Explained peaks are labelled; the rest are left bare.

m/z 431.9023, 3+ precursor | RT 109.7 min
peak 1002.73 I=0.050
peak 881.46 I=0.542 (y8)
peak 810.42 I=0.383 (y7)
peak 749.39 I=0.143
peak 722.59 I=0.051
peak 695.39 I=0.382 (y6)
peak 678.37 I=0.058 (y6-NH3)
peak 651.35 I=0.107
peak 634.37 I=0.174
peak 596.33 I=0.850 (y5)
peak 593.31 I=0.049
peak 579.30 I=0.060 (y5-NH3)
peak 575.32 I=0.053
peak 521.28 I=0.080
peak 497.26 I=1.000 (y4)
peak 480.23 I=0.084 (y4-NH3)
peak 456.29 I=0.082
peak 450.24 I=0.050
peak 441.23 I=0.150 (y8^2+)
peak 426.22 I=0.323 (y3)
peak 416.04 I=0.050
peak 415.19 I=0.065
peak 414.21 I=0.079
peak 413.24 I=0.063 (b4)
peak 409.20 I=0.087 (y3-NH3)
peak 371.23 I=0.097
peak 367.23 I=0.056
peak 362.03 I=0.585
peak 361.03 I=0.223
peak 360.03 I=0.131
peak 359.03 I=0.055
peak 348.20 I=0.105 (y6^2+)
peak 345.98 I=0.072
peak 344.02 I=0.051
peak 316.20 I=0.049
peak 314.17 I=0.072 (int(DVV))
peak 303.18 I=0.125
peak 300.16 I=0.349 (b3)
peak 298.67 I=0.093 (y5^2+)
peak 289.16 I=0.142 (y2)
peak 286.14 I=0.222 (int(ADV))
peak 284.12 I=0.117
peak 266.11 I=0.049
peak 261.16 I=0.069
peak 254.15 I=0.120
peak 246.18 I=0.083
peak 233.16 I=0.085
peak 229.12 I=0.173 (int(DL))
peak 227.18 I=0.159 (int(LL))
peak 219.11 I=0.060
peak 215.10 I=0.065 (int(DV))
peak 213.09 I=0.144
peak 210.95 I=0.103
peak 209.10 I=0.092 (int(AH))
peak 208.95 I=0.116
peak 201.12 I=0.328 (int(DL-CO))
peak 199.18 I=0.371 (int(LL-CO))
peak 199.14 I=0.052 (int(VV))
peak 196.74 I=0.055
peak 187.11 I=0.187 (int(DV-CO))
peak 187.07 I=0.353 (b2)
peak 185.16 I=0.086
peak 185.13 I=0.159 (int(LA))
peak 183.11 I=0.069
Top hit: ADLLADVVAHNR
Confidence: confident
Other contenders: none
Calculated monoisotopic mass: 1292.6837 Da
Explained intensity: 66%
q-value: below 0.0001
Protein: Geranylgeranyl hydrogenase BchP, putative (CT1232, Q8KD24)
Location: 375-386
Organism: Chlorobaculum tepidum
Neutral mass: 1292.685 Da

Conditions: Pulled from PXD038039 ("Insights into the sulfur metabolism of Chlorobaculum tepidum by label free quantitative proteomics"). The sample derives from Chlorobaculum tepidum TLS. Sample conditions: material: whole cell lysate; time: 40 hours post incubation. The proteins were cleaved with trypsin. Acquired with HCD fragmentation.